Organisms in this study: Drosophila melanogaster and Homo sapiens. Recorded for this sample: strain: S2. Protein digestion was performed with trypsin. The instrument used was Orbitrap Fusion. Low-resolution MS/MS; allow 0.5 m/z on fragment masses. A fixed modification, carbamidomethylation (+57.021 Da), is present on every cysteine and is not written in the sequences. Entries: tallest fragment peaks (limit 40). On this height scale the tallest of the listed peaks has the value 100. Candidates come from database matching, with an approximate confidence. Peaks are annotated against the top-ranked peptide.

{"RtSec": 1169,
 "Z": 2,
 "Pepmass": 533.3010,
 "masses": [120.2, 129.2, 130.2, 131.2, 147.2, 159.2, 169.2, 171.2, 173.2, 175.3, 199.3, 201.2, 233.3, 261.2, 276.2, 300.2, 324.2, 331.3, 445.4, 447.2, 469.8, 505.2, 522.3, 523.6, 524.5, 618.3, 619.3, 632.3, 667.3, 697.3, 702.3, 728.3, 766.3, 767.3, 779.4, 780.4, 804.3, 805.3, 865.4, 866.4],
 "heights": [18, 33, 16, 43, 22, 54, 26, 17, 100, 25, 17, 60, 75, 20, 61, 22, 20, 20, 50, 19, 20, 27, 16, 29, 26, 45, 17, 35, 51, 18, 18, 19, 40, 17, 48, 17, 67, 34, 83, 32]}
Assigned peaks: 120.2 imm F, 129.2 y1-18, 131.2 a2, 147.2 y1, 159.2 b2, 331.3 y3, 632.3 y6, 779.4 y7, 780.4 y7 13C
Best candidate: SAQFSTLAIK
P(correct): 0.85
Could also be: TVVVYSLER, 0.05
The evidence is split between these peptides.
PTMs: none | Formula: C48H80N12O15 | Calculated mass: 1064.5866 Da | Intensity explained: 21% | Backbone bonds with an ion: 5 of 9 | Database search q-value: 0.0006 | Order not fixed by the main ion series: S1-A2, S5-L7, A8-I9